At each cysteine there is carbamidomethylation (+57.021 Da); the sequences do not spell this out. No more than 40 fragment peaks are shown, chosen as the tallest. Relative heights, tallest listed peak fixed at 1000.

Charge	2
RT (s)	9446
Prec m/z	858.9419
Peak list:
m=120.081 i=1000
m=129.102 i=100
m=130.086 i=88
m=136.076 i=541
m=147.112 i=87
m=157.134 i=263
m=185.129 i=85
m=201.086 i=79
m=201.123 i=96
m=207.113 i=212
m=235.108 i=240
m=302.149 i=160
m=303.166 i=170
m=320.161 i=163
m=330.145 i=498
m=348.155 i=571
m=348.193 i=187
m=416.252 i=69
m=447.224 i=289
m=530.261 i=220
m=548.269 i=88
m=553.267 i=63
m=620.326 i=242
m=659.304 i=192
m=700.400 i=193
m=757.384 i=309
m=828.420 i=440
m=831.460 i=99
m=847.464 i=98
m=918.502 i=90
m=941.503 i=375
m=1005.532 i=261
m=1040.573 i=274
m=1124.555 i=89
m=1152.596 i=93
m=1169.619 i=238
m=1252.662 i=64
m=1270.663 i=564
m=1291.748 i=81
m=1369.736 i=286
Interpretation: [Acetyl]-ASFVTEVLAHSGSLEK - 99%
PTMs: acetylation on the N-terminus; Calculated monoisotopic mass: 1715.8730 Da; Error: -2.2 ppm; Species: Mus musculus
Labelled peaks: 120.08 is F immonium | 348.16 is b3 | 1270.66 is y12 | 330.15 is b3-H2O | 828.42 is y8 | 941.50 is y9 | 757.38 is y7 | 447.22 is b4 | 1369.74 is y13 | 1040.57 is y10 | 157.13 is int(LA-CO) | 620.33 is y6 | 235.11 is int(SF) | 1169.62 is y11 | 530.26 is b5-H2O | 207.11 is int(SF-CO) | 659.30 is b6-H2O | 348.19 is int(FVT) | 320.16 is a3 | 129.10 is y1-H2O | 201.12 is int(VT) | 1152.60 is y11-NH3 | 548.27 is b5 | 130.09 is y1-NH3 | 147.11 is y1 | 185.13 is int(LA) | 201.09 is b2 | 1252.66 is y12-H2O

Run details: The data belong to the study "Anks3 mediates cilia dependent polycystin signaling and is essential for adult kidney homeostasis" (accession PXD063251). The origin of the sample is Mus musculus. Recorded for this sample: strain: Pkd1 flox/flox; Pax8rtTA; TetOCre; material: primary kidney cell culture; extract: anti-Anks3 immunoprecipitate, 75 kDa gel band. Proteolysis was carried out with trypsin. Instrument for these spectra: Q Exactive Plus.